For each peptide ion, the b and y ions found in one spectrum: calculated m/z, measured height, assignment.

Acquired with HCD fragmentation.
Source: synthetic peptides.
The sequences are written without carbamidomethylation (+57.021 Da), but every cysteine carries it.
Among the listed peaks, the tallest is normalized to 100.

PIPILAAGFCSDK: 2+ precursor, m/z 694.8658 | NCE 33
968.451:100 = y9
211.144:100 = b2
1178.587:95 = y11
855.367:53 = y8
147.113:53 = y1
784.329:44 = y7
713.292:36 = y6
509.202:16 = y4
349.172:14 = y3

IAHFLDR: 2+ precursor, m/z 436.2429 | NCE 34
550.298:100 = y4
344.182:61 = y5++
175.119:42 = y1
403.230:26 = y3
687.357:22 = y5
758.394:17 = y6
379.701:14 = y6++
322.187:11 = b3
290.146:4 = y2
185.128:4 = b2
469.256:2 = b4

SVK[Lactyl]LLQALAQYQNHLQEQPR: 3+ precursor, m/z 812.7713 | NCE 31
387.224:100 = b3
812.913:35 = y13++
912.461:27 = y15++
770.416:26 = y6
1021.517:25 = y8
756.371:22 = y12++
175.119:21 = y1
272.172:21 = y2
657.331:21 = y5
400.230:19 = y3
969.003:16 = y16++
500.308:15 = b4
1312.639:15 = y10
1025.545:12 = y17++
529.273:11 = y4
848.432:8 = y14++
656.823:8 = y10++
1440.698:6 = y11
371.229:5 = b6++
1511.735:5 = y12
1149.576:5 = y9
187.108:3 = b2
907.474:3 = y7
575.292:2 = y9++
613.392:2 = b5
720.853:2 = y11++
812.488:2 = b7
708.398:1 = b12++
1125.603:1 = y18++

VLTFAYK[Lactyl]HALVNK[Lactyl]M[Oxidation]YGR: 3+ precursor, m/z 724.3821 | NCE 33
213.160:100 = b2
1139.588:72 = y9
979.993:65 = y15++
1068.551:55 = y8
1276.647:54 = y10
175.119:50 = y1
856.398:49 = y6
955.467:39 = y7
855.935:37 = y13++
820.417:35 = y12++
815.454:34 = b13++
395.204:33 = y3
929.469:33 = y14++
638.827:32 = y10++
314.207:30 = b3
738.885:28 = y11++
1103.588:24 = b9
742.355:24 = y5
542.239:20 = y4
532.313:16 = b5
478.237:15 = y7++
232.140:13 = y2
1216.672:9 = b10